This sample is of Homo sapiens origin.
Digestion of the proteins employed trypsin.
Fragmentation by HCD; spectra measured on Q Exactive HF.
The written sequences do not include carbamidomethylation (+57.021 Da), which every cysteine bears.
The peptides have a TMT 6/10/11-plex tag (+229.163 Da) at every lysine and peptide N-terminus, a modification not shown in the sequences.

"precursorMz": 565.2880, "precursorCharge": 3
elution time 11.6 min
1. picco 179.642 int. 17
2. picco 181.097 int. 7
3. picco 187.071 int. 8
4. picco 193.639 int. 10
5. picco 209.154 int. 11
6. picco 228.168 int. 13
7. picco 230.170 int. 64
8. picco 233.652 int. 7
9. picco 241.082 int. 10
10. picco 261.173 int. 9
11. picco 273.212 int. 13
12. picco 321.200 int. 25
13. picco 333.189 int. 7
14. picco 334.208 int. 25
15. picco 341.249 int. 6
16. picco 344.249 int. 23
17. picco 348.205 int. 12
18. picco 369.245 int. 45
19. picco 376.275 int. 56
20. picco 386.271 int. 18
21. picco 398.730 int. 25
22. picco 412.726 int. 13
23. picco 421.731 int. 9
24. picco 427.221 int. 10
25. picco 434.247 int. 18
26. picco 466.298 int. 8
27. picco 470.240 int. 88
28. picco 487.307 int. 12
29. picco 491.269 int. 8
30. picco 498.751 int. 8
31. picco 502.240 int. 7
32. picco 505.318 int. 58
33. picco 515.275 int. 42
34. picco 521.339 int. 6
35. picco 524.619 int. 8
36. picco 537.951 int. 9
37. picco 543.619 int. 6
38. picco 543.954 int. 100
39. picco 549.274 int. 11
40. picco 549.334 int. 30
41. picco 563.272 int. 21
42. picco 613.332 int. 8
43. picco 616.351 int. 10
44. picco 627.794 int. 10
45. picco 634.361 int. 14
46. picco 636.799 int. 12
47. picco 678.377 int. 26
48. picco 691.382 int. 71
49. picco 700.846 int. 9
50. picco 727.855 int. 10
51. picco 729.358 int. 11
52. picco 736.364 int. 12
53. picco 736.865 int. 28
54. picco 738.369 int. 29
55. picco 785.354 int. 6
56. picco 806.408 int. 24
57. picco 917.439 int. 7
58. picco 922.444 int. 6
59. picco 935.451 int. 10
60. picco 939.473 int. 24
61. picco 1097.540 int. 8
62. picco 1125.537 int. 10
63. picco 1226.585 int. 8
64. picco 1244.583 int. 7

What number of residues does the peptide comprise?
10 amino acid residues.

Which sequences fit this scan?
RPM[+15.9949]EEDGEEK, confident, 99%

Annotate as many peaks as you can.
376.275  y1
505.318  y2
634.361  y3
691.382  y4
806.408  y5
935.451  y6
386.271  b1
193.639  b1^2
502.240  b6^2
487.307  y2-H2O
616.351  y3-H2O
917.439  y6-H2O
1244.583  y9-CH4SO
466.298  b2-NH3
233.652  b2-NH3^2
613.332  b3-NH3
939.473  b6-CH4SO
1125.537  b8-CH4SO
543.954  p-CH4SO^3
230.170  cleaved tag

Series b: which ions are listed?
b1 and b6.